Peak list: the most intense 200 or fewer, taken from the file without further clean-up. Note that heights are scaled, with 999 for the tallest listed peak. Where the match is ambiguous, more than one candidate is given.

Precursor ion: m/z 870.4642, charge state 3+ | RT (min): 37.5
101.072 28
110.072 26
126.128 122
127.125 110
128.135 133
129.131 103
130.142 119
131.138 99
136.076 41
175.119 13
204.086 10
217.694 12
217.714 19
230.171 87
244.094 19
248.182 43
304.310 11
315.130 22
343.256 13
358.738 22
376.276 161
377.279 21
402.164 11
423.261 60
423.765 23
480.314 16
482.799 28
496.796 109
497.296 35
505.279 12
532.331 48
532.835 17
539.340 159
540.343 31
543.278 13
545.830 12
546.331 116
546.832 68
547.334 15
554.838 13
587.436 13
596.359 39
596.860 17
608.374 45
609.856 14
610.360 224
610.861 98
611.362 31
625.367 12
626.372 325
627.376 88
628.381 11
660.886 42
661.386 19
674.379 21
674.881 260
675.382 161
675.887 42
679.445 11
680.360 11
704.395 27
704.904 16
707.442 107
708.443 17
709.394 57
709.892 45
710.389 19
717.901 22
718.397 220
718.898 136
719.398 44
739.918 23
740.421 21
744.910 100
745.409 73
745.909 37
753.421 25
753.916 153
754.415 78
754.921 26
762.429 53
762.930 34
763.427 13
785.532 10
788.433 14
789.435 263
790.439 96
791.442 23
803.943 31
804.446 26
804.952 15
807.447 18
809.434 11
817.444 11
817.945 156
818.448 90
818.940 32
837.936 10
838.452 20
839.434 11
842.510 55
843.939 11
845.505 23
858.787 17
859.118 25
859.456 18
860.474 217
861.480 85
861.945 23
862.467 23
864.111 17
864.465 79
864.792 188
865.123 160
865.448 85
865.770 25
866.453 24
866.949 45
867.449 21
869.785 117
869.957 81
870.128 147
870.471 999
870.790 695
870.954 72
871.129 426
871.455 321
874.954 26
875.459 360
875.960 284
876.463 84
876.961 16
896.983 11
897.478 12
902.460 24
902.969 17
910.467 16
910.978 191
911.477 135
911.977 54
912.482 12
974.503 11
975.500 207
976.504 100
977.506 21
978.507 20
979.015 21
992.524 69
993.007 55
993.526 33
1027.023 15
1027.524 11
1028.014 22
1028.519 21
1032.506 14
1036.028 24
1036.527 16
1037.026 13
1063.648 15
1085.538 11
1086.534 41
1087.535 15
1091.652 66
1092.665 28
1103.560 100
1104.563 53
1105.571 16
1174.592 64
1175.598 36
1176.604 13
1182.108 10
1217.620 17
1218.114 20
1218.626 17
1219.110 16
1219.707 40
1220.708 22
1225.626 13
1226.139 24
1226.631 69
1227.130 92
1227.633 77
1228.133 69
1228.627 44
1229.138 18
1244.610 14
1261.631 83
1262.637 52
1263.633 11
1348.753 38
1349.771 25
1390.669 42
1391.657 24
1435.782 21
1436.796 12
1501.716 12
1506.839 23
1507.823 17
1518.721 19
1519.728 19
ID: (tmt)-K(tmt)EEFVQESAQDAYSYK(tmt) [confident, 99%]
Mods: a TMT 6/10/11-plex tag on the N-terminus, a TMT 6/10/11-plex tag on K1 and a TMT 6/10/11-plex tag on K16
Formula: C109[13C]12H184N23[15N]3O37
Theoretical neutral mass: 2608.3629 Da
Error: +3.0 ppm
Backbone bonds with an ion: 14 of 15
Protein's organism: Rattus norvegicus
What each peak is: 376.276 (y1+) | 539.340 (y2+) | 626.372 (y3+) | 789.435 (y4+) | 860.474 (y5+) | 975.500 (y6+) | 1103.560 (y7+) | 1174.592 (y8+) | 1261.631 (y9+) | 1390.669 (y10+) | 1518.721 (y11+) | 358.738 (b2++) | 423.261 (b3++) | 496.796 (b4++) | 1091.652 (b5+) | 546.331 (b5++) | 1219.707 (b6+) | 610.360 (b6++) | 1348.753 (b7+) | 674.881 (b7++) | 1435.782 (b8+) | 718.397 (b8++) | 753.916 (b9++) | 817.945 (b10++) | 875.459 (b11++) | 910.978 (b12++) | 1036.028 (b14++) | 1086.534 (y7-NH3+) | 543.278 (y7-H2O++) | 1244.610 (y9-NH3+) | 1501.716 (y11-NH3+) | 709.394 (b8-H2O++) | 744.910 (b9-H2O++) | 809.434 (b10-NH3++) | 866.949 (b11-NH3++) | 902.460 (b12-NH3++) | 1027.023 (b14-H2O++) | 864.465 (p-H2O+++) | 864.792 (p-NH3+++) | 244.094 (internal QD) | 315.130 (internal AQD) | 402.164 (internal SAQD) | 101.072 (Q immonium) | 136.076 (Y immonium) | 230.171 (tag ion) | 126.128 (reporter ion) | 127.125 (reporter ion) | 128.135 (reporter ion) | 129.131 (reporter ion) | 130.142 (reporter ion) | 131.138 (reporter ion) | 377.279 (y1+ isotope) | 423.765 (b3++ isotope) | 497.296 (b4++ isotope) | 540.343 (y2+ isotope) | 546.832 (b5++ isotope) | 547.334 (b5++ 2nd isotope) | 610.861 (b6++ isotope) | 611.362 (b6++ 2nd isotope) | 627.376 (y3+ isotope) | 628.381 (y3+ 2nd isotope) | 675.382 (b7++ isotope) | 675.887 (b7++ 2nd isotope) | 709.892 (b8-H2O++ isotope) | 710.389 (b8-H2O++ 2nd isotope) | 718.898 (b8++ isotope) | 719.398 (b8++ 2nd isotope) | 745.409 (b9-H2O++ isotope) | 745.909 (b9-H2O++ 2nd isotope) | 754.415 (b9++ isotope) | 754.921 (b9++ 2nd isotope) | 790.439 (y4+ isotope) | 791.442 (y4+ 2nd isotope) | 818.448 (b10++ isotope) | 861.480 (y5+ isotope) | 865.123 (p-NH3+++ isotope) | 867.449 (b11-NH3++ isotope) | 875.960 (b11++ isotope) | 876.463 (b11++ 2nd isotope) | 876.961 (b11++ 3rd isotope) | 902.969 (b12-NH3++ isotope) | 911.477 (b12++ isotope) | 911.977 (b12++ 2nd isotope) | 912.482 (b12++ 3rd isotope) | 976.504 (y6+ isotope) | 977.506 (y6+ 2nd isotope) | 978.507 (y6+ 3rd isotope) | 1027.524 (b14-H2O++ isotope) | 1036.527 (b14++ isotope) | 1037.026 (b14++ 2nd isotope) | 1087.535 (y7-NH3+ isotope) | 1104.563 (y7+ isotope) | 1105.571 (y7+ 2nd isotope) | 1175.598 (y8+ isotope) | 1176.604 (y8+ 2nd isotope) | 1220.708 (b6+ isotope) | 1262.637 (y9+ isotope) | 1263.633 (y9+ 2nd isotope) | 1436.796 (b8+ isotope) | 1519.728 (y11+ isotope)

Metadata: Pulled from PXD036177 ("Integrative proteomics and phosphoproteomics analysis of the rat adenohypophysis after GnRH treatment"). In terms of species, the sample is from Rattus norvegicus. Proteins were subjected to digestion with trypsin. Fragmentation was carried out by HCD, with Q Exactive HF as the instrument.